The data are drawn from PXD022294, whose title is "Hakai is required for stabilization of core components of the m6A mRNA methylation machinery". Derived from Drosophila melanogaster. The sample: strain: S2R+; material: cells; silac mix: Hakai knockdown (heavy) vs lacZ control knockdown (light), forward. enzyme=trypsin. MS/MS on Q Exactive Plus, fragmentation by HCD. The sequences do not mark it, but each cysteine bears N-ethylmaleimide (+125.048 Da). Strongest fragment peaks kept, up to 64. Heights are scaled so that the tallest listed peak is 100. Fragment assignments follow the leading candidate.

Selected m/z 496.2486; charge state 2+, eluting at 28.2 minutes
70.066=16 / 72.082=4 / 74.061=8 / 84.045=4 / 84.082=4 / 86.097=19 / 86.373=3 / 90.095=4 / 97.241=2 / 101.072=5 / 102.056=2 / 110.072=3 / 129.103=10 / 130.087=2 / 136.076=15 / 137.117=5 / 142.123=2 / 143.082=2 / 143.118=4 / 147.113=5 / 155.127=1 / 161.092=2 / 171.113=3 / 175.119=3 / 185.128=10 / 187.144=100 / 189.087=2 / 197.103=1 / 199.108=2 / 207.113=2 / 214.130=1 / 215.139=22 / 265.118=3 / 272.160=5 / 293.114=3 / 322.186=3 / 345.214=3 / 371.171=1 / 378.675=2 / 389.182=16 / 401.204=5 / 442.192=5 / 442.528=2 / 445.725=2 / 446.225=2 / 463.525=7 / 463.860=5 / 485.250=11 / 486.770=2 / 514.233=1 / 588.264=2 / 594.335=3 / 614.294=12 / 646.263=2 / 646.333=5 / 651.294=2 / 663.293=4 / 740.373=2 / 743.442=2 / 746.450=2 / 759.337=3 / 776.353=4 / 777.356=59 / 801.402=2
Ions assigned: y1 at 185.128 | y2 at 322.186 | y3 at 485.250 | y4 at 614.294 | y5 at 777.356 | y5++ at 389.182 | y6++ at 445.725 | b2 at 215.139 | a1 at 74.061 | a2 at 187.144 | YE-CO internal at 265.118 | YE internal at 293.114 | imm(E-H2O) at 84.045 | imm(L/I) at 86.097 | imm(E) at 102.056 | imm(H) at 110.072 | imm(Y) at 136.076 | y6++ isotope at 446.225
Best hit: TIYEYHR(+10.01)
Confidence in the match: very strong
Share of listed intensity explained: 65%
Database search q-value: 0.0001
Taxon: Drosophila melanogaster
Order not fixed by the main ion series: none